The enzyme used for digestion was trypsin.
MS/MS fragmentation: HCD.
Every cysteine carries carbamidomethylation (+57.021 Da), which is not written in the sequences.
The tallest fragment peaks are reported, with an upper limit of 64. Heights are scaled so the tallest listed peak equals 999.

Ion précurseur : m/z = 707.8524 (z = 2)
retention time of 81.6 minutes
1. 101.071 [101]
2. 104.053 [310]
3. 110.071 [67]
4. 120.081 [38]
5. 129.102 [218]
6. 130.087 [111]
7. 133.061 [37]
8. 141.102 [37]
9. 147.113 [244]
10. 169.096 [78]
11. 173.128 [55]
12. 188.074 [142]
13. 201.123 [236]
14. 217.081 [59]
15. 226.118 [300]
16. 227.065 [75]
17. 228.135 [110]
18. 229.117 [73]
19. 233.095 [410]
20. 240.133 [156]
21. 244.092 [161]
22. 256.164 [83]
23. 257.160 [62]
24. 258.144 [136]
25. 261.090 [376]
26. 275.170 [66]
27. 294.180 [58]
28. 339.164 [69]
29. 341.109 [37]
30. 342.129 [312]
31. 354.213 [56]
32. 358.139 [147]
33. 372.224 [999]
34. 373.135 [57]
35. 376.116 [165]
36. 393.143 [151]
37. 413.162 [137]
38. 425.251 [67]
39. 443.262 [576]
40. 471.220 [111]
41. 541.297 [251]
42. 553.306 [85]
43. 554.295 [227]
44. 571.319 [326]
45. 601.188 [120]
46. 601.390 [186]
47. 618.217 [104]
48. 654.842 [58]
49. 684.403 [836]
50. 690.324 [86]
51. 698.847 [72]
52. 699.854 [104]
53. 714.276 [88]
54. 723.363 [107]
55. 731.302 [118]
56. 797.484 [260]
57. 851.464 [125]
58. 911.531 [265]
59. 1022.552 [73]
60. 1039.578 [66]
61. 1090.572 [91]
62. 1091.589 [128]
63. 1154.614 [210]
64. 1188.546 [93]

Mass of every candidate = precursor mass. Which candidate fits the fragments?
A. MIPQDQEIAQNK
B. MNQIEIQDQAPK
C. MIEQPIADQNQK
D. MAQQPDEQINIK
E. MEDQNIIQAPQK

E, peptide MEDQNIIQAPQK. The matched b and y ions number 1 for A, 2 for B, 2 for C, 1 for D and 13 for E.

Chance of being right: 0.99
Explained peaks: 101.07 Q immonium, 104.05 M immonium, 129.10 y1-H2O, 130.09 y1-NH3, 141.10 internal AP-CO, 147.11 y1, 169.10 internal AP, 226.12 internal PQ, 228.14 internal NI, 233.10 a2, 244.09 internal DQ, 257.16 y2-H2O, 258.14 y2-NH3, 261.09 b2, 275.17 y2, 354.21 y3-H2O, 372.22 y3, 373.14 internal EDQ, 376.12 b3, 425.25 y4-H2O, 443.26 y4, 471.22 internal DQNI, 554.30 y5-NH3, 571.32 y5, 601.19 b5-NH3, 618.22 b5, 684.40 y6, 698.85 parent-H2O^2, 714.28 b6-NH3, 731.30 b6, 797.48 y7, 911.53 y8, 1022.55 y9-NH3, 1154.61 y10